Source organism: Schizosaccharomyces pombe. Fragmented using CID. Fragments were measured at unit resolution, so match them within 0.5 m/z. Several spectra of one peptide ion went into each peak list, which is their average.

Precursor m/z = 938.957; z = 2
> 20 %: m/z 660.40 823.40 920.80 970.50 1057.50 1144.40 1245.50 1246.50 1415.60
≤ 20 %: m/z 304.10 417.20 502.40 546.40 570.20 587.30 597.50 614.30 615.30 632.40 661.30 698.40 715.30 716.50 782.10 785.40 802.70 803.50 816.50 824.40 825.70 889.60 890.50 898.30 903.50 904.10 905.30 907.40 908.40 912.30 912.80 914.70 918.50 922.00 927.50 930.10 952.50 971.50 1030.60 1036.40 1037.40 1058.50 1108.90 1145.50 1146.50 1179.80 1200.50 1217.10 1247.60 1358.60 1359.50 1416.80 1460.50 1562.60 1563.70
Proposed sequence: LNSFGITSSFYNEIER
Estimated confidence: secure
Other candidates: none found
PTMs: none
Elemental formula: C84H125N21O28
Monoisotopic mass: 1875.9003 Da
Backbone bonds with an ion: 12 of 15
Organism: Schizosaccharomyces pombe
Peak assignments:
- y2+, 304.10
- y3+, 417.20
- y5+, 660.40
- y6+, 823.40
- y7+, 970.50
- y8+, 1057.50
- y9+, 1144.40
- y10+, 1245.50
- y11+, 1358.60
- y12+, 1415.60
- y13+, 1562.60
- y14++, 825.70
- b6+, 632.40
- b9+, 907.40
- b13+, 1460.50
- y7-H2O+, 952.50
- b6-H2O+, 614.30
- b6-NH3+, 615.30
- b7-H2O+, 715.30
- b9-NH3+, 890.50
- b10-H2O+, 1036.40
- b10-NH3+, 1037.40
- b11-NH3+, 1200.50
- precursor-H2O++, 930.10
- y5+ M+1, 661.30
- y6+ M+1, 824.40
- b9+ M+1, 908.40
- y7+ M+1, 971.50
- y8+ M+1, 1058.50
- y9+ M+1, 1145.50
- y10+ M+1, 1246.50
- y11+ M+1, 1359.50
- y13+ M+1, 1563.70